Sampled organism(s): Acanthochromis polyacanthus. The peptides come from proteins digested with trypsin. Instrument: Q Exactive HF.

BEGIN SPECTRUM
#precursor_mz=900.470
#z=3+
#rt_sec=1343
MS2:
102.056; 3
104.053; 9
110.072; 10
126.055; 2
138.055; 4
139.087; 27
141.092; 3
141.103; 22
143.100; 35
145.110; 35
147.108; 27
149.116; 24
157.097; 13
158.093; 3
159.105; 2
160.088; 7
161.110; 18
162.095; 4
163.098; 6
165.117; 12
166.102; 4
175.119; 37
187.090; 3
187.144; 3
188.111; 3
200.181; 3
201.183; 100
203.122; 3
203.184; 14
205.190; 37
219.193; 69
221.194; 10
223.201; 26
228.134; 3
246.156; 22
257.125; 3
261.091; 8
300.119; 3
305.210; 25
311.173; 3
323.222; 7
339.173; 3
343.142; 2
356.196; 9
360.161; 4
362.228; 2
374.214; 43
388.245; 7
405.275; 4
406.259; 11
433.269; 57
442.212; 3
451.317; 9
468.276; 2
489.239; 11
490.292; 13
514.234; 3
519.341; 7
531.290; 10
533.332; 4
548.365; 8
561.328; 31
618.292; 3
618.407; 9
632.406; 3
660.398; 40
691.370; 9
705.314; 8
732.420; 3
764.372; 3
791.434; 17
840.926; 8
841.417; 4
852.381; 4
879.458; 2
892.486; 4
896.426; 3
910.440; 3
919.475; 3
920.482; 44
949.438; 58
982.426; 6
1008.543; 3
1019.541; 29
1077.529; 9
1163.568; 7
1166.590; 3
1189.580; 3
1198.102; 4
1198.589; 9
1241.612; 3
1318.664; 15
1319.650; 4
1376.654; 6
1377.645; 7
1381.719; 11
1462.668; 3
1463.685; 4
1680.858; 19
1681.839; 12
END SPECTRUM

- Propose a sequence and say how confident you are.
  [iTRAQ8plex]-QGAVMEVPSDK[iTRAQ8plex]PFSEDQAR
Certainty: 0.99

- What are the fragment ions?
  949.438: y8, 433.269: b1, 920.482: b6, 374.214: y3, 660.398: b4, 175.119: y1, 561.328: b3, 1019.541: b7, 305.210: intact tag, 246.156: y2, 1680.858: y12, 791.434: b5, 1318.664: b10, 490.292: b2, 1381.719: y9, 489.239: y4, 691.370: y9++, 104.053: immonium M, 840.926: y12++, 705.314: y6, 360.161: internal-VME, 533.332: a3, 405.275: a1, 852.381: y7, 892.486: a6, 228.134: internal-GAV, 732.420: internal-PSDK[iTRAQ8plex], 618.292: y5, 158.093: y1-NH3, 102.056: immonium E, 632.406: a4, 300.119: internal-PSD

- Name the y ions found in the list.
  y1, y2, y3, y4, y5, y6, y7, y8, y9 and y12.

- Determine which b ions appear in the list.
  b1, b2, b3, b4, b5, b6, b7 and b10.